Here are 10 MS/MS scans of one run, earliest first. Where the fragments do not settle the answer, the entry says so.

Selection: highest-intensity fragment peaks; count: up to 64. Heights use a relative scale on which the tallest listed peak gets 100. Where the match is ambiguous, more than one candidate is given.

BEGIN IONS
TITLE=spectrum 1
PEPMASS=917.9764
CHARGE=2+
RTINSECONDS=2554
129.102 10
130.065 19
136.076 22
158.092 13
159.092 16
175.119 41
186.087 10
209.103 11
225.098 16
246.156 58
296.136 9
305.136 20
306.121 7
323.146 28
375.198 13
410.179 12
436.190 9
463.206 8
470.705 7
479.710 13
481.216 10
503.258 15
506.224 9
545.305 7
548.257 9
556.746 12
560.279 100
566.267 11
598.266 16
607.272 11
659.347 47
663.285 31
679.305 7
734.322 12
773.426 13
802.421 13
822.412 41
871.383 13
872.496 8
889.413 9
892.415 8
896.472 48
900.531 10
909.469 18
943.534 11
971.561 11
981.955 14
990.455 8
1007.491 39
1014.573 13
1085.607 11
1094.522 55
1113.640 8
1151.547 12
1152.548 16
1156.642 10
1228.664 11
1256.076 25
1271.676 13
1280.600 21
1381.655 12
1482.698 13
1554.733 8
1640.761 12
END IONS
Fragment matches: imm. Y = 136.076 | y1-NH3+ = 158.092 | y1+ = 175.119 | y3+ = 375.198 | y5+ = 545.305 | b12++ = 560.279 | b6+ = 679.305 | y7+ = 773.426 | b17-NH3++ = 822.412 | y8+ = 872.496 | b9+ = 892.415 | precursor-NH3++ = 909.469 | y9+ = 943.534 | y10+ = 1014.573 | y11+ = 1085.607 | y12+ = 1156.642 | y13+ = 1271.676
Suggested sequence: YTGNKDAAAAVGK(+43.01)AVAER [85%]

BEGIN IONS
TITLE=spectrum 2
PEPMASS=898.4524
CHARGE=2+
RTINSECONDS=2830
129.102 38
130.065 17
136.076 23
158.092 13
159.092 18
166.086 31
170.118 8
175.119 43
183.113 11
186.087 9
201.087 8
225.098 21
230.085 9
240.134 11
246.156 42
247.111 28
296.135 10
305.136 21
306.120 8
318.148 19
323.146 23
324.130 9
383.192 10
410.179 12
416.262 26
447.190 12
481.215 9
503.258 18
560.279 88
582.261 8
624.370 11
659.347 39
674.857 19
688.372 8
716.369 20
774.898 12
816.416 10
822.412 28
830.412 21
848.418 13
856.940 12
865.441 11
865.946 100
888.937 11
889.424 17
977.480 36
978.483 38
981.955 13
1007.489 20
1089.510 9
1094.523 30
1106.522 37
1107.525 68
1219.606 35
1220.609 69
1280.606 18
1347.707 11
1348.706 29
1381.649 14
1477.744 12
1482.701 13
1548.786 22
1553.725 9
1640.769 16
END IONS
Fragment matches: y1-NH3+ = 158.092 | y1+ = 175.119 | b2-CH4SO+ = 183.113 | b2+ = 247.111 | b3+ = 318.148 | b4-CH4SO+ = 383.192 | y3+ = 416.262 | b4+ = 447.190 | b6-CH4SO+ = 624.370 | y5+ = 659.347 | b6+ = 688.372 | y6+ = 716.369 | y7+ = 830.412 | precursor-CH4SO++ = 865.441 | precursor-CH4SO++ iso1 = 865.946 | precursor-NH3++ = 888.937 | y8+ = 977.480 | y8+ iso1 = 978.483 | y9+ = 1106.522 | y9+ iso1 = 1107.525 | y10+ = 1219.606 | y10+ iso1 = 1220.609 | y11+ = 1347.707 | y11+ iso1 = 1348.706
Suggested sequence: VM(+15.99)AEKLEFNGQDLQR picked at isotope +2 [99%]

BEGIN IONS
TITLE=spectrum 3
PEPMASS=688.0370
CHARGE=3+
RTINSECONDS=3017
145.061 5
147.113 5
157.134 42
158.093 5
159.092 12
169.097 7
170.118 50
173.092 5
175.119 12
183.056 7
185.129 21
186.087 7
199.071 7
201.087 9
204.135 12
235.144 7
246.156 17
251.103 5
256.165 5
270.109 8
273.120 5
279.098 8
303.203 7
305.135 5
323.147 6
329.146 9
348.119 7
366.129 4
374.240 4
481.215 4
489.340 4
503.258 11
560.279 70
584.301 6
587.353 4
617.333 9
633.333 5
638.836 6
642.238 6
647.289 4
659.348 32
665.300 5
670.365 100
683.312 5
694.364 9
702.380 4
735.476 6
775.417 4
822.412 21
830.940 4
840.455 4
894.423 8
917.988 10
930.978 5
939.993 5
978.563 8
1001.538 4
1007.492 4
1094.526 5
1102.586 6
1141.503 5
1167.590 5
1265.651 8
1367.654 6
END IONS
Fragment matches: y1+ = 147.113 | a2+ = 157.134 | b2+ = 185.129 | y2+ = 204.135 | b3+ = 256.165 | int(TGN) = 273.120 | y3+ = 303.203 | int(AEQ) = 329.146 | y4+ = 374.240 | y7+ = 587.353 | y13++ = 633.333 | y8+ = 702.380 | y15++ = 775.417 | y16-NH3++ = 830.940 | y18-NH3++ = 930.978 | y11+ = 1001.538 | y12+ = 1102.586 | y13+ = 1265.651
Suggested sequence: AIAEQLK(+43.01)YTGNKDAAAAVGK [90%]

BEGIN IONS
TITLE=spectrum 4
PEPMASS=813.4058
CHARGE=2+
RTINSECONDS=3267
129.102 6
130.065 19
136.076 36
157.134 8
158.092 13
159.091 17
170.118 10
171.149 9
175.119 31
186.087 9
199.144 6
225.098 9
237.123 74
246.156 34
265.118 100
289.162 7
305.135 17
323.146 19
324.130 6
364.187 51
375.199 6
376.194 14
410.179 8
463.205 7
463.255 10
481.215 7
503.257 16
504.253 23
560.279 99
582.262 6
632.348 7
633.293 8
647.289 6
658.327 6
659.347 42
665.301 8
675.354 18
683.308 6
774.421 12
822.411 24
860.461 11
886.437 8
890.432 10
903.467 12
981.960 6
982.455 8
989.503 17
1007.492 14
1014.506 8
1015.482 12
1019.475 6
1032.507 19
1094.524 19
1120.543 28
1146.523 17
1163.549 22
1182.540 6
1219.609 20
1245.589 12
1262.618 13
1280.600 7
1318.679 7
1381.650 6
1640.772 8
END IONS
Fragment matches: imm. Y = 136.076 | y1-NH3+ = 158.092 | int(VV-CO) = 171.149 | y1+ = 175.119 | int(VV) = 199.144 | a2+ = 237.123 | b2+ = 265.118 | y2+ = 289.162 | b3+ = 364.187 | y3+ = 376.194 | b4+ = 463.255 | y4+ = 504.253 | y5-NH3+ = 658.327 | y5+ = 675.354 | y6+ = 774.421 | y7-NH3+ = 886.437 | y7+ = 903.467 | y8-H2O+ = 1014.506 | y8-NH3+ = 1015.482 | y8+ = 1032.507 | y9-NH3+ = 1146.523 | y9+ = 1163.549 | y10-NH3+ = 1245.589 | y10+ = 1262.618
Suggested sequence: TYVVMEEVK(+43.01)QSNR [90%]

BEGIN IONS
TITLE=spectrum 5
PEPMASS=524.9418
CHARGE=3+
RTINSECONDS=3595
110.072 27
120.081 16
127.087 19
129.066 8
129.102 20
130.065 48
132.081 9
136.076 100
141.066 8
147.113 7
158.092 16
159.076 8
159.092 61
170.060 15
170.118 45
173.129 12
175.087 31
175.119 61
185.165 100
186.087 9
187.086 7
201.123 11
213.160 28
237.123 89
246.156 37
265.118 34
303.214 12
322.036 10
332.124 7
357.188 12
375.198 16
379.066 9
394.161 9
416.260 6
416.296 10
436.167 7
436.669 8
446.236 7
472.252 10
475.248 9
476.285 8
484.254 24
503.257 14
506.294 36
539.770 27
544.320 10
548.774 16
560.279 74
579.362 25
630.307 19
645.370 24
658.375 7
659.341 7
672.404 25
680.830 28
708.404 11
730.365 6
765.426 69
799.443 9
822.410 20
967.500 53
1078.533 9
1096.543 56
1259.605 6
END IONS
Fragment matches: imm. Y = 136.076 | y1-NH3+ = 158.092 | imm. W = 159.092 | int(VT-CO) = 173.129 | y1+ = 175.119 | a2+ = 185.165 | int(VT) = 201.123 | b2+ = 213.160 | int(TY-CO) = 237.123 | int(TY) = 265.118 | y2+ = 303.214 | int(EW(+15.99)) = 332.124 | int(TYE) = 394.161 | y3+ = 416.296 | y7-H2O++ = 475.248 | y7++ = 484.254 | y8-H2O++ = 539.770 | y8++ = 548.774 | y4+ = 579.362 | y9++ = 630.307 | y10++ = 680.830 | y5+ = 708.404 | y11++ = 730.365 | y6+ = 765.426 | y7+ = 967.500 | y8-H2O+ = 1078.533 | y8+ = 1096.543 | y9+ = 1259.605
Suggested sequence: IVTYEW(+15.99)GEYLKR [90%]

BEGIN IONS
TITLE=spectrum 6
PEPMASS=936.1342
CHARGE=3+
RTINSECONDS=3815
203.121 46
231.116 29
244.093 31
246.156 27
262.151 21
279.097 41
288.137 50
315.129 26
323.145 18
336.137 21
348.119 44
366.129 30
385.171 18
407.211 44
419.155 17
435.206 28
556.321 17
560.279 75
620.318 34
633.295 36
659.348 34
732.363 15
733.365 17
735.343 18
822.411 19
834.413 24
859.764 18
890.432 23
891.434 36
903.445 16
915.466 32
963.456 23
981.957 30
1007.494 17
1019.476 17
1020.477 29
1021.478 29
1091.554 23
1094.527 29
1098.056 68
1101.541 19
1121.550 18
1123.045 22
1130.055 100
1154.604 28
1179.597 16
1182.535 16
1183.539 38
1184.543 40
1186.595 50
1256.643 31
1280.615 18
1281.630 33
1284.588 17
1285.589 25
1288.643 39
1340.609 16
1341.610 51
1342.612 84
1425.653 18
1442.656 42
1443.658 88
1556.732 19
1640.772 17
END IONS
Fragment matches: no ion series assigned
Suggested sequence: unknown

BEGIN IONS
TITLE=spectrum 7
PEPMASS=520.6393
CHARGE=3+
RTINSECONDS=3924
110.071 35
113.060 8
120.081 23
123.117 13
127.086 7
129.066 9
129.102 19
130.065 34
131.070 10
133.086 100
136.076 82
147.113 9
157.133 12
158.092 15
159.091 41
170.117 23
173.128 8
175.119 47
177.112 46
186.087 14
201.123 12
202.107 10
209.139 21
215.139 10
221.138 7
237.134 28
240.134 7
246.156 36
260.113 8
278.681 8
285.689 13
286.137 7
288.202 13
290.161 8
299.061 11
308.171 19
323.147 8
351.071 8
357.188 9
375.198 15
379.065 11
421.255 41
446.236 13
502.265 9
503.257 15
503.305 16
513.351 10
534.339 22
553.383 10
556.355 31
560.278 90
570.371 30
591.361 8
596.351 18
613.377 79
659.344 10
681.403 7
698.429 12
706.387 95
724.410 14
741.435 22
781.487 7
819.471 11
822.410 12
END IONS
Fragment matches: imm. H = 110.071 | y1-NH3+ = 158.092 | y1+ = 175.119 | a2+ = 209.139 | b2+ = 237.134 | y4++ = 278.681 | int(LGD) = 286.137 | y2+ = 288.202 | b3-H2O+ = 290.161 | b3+ = 308.171 | b4+ = 421.255 | b5+ = 534.339 | y4+ = 556.355 | b6+ = 591.361 | y5-NH3+ = 596.351 | y5+ = 613.377 | b7+ = 706.387 | y6-NH3+ = 724.410 | y6+ = 741.435 | b8+ = 819.471
Suggested sequence: HVAILGDLQGPK(+43.01)IR [90%]

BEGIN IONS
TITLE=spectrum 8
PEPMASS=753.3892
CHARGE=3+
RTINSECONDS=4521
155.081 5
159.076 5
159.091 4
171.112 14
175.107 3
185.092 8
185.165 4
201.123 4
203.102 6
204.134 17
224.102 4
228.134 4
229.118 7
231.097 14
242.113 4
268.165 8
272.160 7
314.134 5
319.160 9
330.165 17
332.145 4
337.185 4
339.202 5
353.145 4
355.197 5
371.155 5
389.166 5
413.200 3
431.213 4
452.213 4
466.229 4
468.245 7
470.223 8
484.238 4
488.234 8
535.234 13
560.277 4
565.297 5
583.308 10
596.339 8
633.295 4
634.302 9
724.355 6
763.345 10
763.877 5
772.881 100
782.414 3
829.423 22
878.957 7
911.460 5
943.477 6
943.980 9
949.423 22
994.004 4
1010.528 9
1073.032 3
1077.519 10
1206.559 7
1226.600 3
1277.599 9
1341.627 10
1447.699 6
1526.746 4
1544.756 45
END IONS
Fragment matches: no ion series assigned
Suggested sequence: no confident match

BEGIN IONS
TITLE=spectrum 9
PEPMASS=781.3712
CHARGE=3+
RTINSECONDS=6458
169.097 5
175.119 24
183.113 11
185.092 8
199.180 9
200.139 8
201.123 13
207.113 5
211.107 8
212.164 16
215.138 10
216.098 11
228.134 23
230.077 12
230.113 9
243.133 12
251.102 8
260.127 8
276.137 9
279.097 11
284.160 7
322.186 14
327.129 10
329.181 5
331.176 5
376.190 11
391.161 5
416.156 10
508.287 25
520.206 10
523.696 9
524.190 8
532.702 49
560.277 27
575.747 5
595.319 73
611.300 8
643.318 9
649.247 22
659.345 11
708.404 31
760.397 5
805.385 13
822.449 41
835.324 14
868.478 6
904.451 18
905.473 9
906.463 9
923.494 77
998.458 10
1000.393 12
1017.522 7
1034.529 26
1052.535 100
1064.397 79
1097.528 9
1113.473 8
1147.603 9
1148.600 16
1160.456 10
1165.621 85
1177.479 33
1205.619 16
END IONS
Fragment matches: no ion series assigned
Suggested sequence: none found

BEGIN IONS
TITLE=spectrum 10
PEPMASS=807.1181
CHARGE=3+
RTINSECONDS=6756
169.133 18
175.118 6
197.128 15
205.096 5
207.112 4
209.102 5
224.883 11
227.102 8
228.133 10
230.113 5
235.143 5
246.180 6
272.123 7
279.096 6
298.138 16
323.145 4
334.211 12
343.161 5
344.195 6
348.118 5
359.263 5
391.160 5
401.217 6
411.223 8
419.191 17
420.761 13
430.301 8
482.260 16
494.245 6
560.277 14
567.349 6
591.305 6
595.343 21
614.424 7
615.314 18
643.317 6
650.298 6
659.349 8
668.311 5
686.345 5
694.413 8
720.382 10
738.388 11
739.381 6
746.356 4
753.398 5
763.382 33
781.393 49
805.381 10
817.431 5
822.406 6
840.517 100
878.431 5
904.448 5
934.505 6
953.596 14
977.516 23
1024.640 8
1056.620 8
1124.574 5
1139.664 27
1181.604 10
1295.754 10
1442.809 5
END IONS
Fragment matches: int(VP-CO) = 169.133 | int(VP) = 197.128 | int(FG) = 205.096 | b2+ = 209.102 | int(PE) = 227.102 | y2+ = 246.180 | int(GVD) = 272.123 | int(PEA) = 298.138 | b3+ = 323.145 | int(GVDA) = 343.161 | int(PVF) = 344.195 | y3+ = 359.263 | int(PVFG) = 401.217 | int(ALPE) = 411.223 | int(FGVD) = 419.191 | y8++ = 420.761 | y4+ = 430.301 | int(PEALA) = 482.260 | b4+ = 494.245 | b11++ = 591.305 | int(PEALAL) = 595.343 | y6+ = 614.424 | int(PVFGVD) = 615.314 | a7+ = 753.398 | b7-H2O+ = 763.382 | b7+ = 781.393 | y8+ = 840.517 | y9+ = 953.596 | b9+ = 977.516 | y10+ = 1024.640 | b10+ = 1124.574 | y11+ = 1139.664 | b11+ = 1181.604 | y13+ = 1295.754 | y14+ = 1442.809
Suggested sequence: AHNK(+43.01)TSVPVFGVDALPEALALVK [90%]

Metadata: The peptides come from proteins digested with trypsin. Mass spectrometer Q Exactive HF, fragmentation HCD.